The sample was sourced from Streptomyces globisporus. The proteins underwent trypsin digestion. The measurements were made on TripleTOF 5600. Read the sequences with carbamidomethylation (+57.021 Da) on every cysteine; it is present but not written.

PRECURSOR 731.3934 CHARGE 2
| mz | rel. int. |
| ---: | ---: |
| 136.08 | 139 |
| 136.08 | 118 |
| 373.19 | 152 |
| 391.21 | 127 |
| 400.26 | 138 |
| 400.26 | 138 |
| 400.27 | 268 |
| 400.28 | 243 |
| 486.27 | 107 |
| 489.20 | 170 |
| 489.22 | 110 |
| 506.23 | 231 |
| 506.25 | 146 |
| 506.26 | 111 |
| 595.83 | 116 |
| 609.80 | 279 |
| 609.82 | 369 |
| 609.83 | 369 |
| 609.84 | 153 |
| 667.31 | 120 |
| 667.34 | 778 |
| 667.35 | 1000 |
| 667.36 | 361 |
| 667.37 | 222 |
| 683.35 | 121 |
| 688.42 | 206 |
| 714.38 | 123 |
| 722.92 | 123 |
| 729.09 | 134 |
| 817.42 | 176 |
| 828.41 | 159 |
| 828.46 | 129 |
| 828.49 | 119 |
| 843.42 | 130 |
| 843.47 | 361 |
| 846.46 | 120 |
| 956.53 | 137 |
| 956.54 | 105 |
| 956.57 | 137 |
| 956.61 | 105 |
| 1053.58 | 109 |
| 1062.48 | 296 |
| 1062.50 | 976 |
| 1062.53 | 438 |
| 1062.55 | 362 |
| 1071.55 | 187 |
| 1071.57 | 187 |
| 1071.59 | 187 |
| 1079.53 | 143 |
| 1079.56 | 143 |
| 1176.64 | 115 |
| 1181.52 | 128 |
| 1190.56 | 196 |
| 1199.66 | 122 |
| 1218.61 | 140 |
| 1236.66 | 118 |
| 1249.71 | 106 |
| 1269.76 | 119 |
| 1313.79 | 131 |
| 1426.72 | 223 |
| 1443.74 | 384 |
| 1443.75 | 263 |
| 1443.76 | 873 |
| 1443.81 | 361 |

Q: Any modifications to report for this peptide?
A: No, none to report.

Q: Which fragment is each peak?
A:
136.08 → imm Y
391.21 → b3
400.27 → y3
489.20 → b4-17
506.23 → b4
609.82 → b11^2
843.47 → y8
846.46 → b8
956.54 → y9
1053.58 → y10-18
1062.53 → b10
1071.57 → y10
1218.61 → b11

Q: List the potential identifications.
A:
#1 AYRDLGGLTDRPK (prob. 99%)

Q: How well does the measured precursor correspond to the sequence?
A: m/z (calc) = 731.3941; error = -0.9 ppm.

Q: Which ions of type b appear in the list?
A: b3, b4, b8, b10 and b11.

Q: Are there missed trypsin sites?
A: The chain stayed uncut after R3, which makes 1.

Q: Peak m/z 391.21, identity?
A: m/z 391.21 is assigned as b3, that is, the first 3 residues (AYR), charge 1+.